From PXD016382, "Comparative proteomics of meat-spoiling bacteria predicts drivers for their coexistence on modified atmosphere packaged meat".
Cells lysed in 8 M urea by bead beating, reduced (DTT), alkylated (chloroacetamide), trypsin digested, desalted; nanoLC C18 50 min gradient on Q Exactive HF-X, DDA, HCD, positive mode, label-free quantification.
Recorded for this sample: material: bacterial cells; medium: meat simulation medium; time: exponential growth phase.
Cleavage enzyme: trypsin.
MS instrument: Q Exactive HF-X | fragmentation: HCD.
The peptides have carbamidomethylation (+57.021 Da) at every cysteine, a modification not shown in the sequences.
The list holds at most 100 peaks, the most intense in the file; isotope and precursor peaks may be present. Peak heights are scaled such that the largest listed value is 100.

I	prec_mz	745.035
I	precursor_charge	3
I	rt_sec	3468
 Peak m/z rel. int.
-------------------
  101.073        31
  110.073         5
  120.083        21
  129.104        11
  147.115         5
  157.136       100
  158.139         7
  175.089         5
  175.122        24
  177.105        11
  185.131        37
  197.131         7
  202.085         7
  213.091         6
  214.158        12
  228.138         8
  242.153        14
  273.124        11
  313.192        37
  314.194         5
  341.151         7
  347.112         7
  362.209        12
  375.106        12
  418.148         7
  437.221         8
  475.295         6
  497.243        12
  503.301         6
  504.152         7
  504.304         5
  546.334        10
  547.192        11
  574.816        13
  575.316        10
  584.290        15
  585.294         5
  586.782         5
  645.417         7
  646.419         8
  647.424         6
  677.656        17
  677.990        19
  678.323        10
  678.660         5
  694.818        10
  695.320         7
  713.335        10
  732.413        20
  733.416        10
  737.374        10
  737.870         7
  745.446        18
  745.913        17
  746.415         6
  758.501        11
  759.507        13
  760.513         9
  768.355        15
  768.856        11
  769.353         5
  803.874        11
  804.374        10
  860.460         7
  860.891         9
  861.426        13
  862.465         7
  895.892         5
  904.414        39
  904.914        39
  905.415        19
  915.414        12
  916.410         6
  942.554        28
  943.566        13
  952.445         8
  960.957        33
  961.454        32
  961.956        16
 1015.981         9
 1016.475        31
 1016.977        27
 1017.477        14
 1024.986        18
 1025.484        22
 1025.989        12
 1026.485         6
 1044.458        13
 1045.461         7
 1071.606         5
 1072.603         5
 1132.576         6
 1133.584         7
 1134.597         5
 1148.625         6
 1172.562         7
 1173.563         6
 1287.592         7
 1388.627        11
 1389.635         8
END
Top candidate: AIQLSNAFTDKEW(+15.99)EFFDR, probability 0.90
Modifications: oxidation on W13 | Chemical formula: C102H145N25O32 | Intensity explained: 64% | Bond coverage: 15 of 17 | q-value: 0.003 | Order taken from the database: A1-I2, F16-D17
Peak assignments: 157.136 = a2, 904.414 = y14(2+), 904.914 = y14(2+) isotope, 313.192 = b3, 185.131 = b2, 960.957 = y15(2+), 961.454 = y15(2+) isotope, 101.073 = imm. Q, 1016.475 = y16-NH3(2+), 1016.977 = y16-NH3(2+) isotope, 175.122 = y1, 1025.484 = y16(2+) isotope, 120.083 = imm. F, 905.415 = y14(2+) 2nd isotope, 1024.986 = y16(2+), 961.956 = y15(2+) 2nd isotope, 768.355 = y11(2+), 584.290 = y4, 1017.477 = y16-NH3(2+) 2nd isotope, 242.153 = internal-IQ, 1044.458 = y7, 214.158 = internal-IQ-CO, 915.414 = y6, 1025.989 = y16(2+) 2nd isotope, 1388.627 = y10, 273.124 = y2-NH3, 768.856 = y11(2+) isotope, 803.874 = y12(2+), 713.335 = y5, 694.818 = y10(2+), 804.374 = y12(2+) isotope, 1015.981 = y16-H2O(2+), 860.891 = y13(2+), 952.445 = y15-NH3(2+), 1389.635 = y10 isotope, 437.221 = y3, 1045.461 = y7 isotope, 158.139 = a2 isotope, 695.320 = y10(2+) isotope, 202.085 = internal-SN, 1287.592 = y9, 1172.562 = y8, 916.410 = y6 isotope, 1026.485 = y16(2+) 3rd isotope, 1173.563 = y8 isotope, 314.194 = b3 isotope, 895.892 = y14-NH3(2+), 585.294 = y4 isotope, 586.782 = y8(2+), 769.353 = y11(2+) 2nd isotope